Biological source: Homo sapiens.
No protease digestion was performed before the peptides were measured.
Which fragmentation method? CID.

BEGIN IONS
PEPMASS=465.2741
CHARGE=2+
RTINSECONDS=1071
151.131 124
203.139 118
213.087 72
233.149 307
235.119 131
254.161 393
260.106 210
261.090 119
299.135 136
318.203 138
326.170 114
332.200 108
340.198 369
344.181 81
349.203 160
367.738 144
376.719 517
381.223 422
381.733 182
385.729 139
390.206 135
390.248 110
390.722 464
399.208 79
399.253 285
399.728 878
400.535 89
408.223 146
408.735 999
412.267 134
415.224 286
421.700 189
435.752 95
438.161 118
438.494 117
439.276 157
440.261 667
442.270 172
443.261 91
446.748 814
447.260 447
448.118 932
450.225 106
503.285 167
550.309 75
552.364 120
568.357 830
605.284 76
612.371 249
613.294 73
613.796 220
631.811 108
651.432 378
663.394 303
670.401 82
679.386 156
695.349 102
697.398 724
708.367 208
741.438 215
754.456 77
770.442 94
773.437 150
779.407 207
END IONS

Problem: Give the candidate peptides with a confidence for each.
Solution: RPSVKETL
Estimated confidence: 99%

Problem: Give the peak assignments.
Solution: {"399.728": "b7 2+", "568.357": "b5", "697.398": "b6", "440.261": "b4", "390.722": "b7-H2O 2+", "254.161": "b2", "340.198": "b6-H2O 2+", "233.149": "y2", "349.203": "b6 2+", "679.386": "b6-H2O", "773.437": "y7", "412.267": "a4", "344.181": "y3-H2O"}

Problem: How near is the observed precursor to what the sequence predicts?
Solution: Calculated m/z: 465.2744; error: -0.6 ppm.

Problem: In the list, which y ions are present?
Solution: y2 and y7.

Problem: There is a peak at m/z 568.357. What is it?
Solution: Ion b5 is the peak at m/z 568.357: the first 5 residues (RPSVK), charge 1+.

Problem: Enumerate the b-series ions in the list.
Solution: b2, b4, b5, b6 and b7.